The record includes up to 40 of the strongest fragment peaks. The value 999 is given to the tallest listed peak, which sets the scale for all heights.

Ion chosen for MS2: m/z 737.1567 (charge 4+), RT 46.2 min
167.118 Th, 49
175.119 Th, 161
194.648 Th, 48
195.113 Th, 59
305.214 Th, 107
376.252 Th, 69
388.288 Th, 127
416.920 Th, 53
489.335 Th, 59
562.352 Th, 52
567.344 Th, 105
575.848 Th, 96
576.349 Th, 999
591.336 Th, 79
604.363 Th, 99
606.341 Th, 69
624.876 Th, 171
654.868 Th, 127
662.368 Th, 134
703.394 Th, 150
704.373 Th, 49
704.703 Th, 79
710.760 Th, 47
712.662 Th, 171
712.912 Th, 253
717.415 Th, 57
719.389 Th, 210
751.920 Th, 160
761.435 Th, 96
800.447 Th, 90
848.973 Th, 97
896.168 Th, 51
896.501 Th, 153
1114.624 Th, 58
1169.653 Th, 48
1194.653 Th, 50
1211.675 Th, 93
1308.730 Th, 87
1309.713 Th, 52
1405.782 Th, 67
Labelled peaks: internal-PP-28 at 167.118, y1 at 175.119, internal-PP at 195.113, intact tag at 305.214, b1 at 376.252, b2 at 489.335, b5-18^2 at 567.344, b5^2 at 576.349, y5-98 at 591.336, b3 at 604.363, y11-98^2 at 606.341, b6^2 at 624.876, y12-98^2 at 654.868, y13-98^2 at 703.394, parent-98^4 at 712.662, parent-98^4 13C at 712.912, b4 at 719.389, y14-98^2 at 751.920, y15-98^2 at 800.447, y16-98^2 at 848.973, y10-98 at 1114.624, y11-98 at 1211.675, y12-98 at 1308.730, y13-98 at 1405.782
Candidate: (+304.21)-ALDDK(+304.21)PPPPPPPVGNRPS(+79.97)IHR (confidence 0.99)
PTMs: a TMTpro tag on the N-terminus, a TMTpro tag on K5 and phosphorylation on S18
Chemical formula: C117[13C]14H212N33[15N]4O37P
Monoisotopic mass: 2944.5934 Da
Cleavages seen: 7 of 20
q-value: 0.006
From protein: WAS/WASL-interacting protein family member 1 (WIPF1, O43516)
Location: 259-279
Neutral mass: 2944.598 Da

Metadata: Organism(s): Homo sapiens. Sample conditions: strain: HEC-50B; material: cells; time: 12 days culture; extract: phosphopeptides (Fe-NTA enrichment); mixed conditions: wild type and MAPK14 knockout, 2D monolayer and 3D spheroid; fraction: 2. The proteins were cleaved with trypsin. Measured on Orbitrap Exploris 480 (HCD).